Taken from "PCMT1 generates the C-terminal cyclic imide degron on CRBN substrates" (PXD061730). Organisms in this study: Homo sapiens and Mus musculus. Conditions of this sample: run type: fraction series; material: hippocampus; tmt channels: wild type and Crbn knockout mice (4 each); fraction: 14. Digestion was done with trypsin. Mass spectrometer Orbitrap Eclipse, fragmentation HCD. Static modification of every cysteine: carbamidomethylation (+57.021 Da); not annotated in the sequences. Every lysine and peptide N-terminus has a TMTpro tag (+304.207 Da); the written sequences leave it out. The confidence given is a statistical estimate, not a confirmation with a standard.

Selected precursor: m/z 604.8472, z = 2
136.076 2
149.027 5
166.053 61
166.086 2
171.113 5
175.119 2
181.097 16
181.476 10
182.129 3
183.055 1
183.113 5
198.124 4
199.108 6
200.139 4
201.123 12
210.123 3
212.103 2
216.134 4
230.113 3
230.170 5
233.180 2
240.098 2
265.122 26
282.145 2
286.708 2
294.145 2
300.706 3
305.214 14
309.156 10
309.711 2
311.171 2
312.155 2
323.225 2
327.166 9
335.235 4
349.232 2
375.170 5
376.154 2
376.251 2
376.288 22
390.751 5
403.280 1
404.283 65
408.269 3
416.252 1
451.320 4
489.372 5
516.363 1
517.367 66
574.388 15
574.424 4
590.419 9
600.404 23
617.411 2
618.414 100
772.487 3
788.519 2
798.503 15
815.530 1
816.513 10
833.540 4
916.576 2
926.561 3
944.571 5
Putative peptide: VLTPTQVM(ox)
Confidence in the match: confident
Mods: oxidation on M8; Chemical formula: C47[13C]7H94N10[15N]2O16S; Calculated mass: 1207.6807 Da; Mass error: -0.7 ppm; Bonds covered: 6 of 7; Species: Mus musculus; Termini: one end was not made by the enzyme
Peaks accounted for:
136.076 2 n/a
149.027 5 n/a
166.053 61 y1
166.086 2 n/a
171.113 5 int TP-CO
175.119 2 n/a
181.097 16 int TP-H2O
181.476 10 n/a
182.129 3 n/a
183.055 1 n/a
183.113 5 n/a
198.124 4 n/a
199.108 6 int TP
200.139 4 n/a
201.123 12 y2-CH4SO
210.123 3 n/a
212.103 2 int TQ-H2O
216.134 4 n/a
230.113 3 int TQ
230.170 5 n/a
233.180 2 n/a
240.098 2 n/a
265.122 26 y2
282.145 2 n/a
286.708 2 n/a
294.145 2 n/a
300.706 3 n/a
305.214 14 intact tag
309.156 10 int PTQ-H2O
309.711 2 n/a
311.171 2 n/a
312.155 2 n/a
323.225 2 n/a
327.166 9 int PTQ
335.235 4 n/a
349.232 2 n/a
375.170 5 y3-H2O
376.154 2 y3-NH3
376.251 2 n/a
376.288 22 a1
390.751 5 n/a
403.280 1 n/a
404.283 65 b1
408.269 3 n/a
416.252 1 n/a
451.320 4 n/a
489.372 5 a2
516.363 1 n/a
517.367 66 b2
574.388 15 n/a
574.424 4 n/a
590.419 9 a3
600.404 23 b3-H2O
617.411 2 n/a
618.414 100 b3
772.487 3 n/a
788.519 2 a5
798.503 15 b5-H2O
815.530 1 n/a
816.513 10 b5
833.540 4 n/a
916.576 2 a6
926.561 3 b6-H2O
944.571 5 b6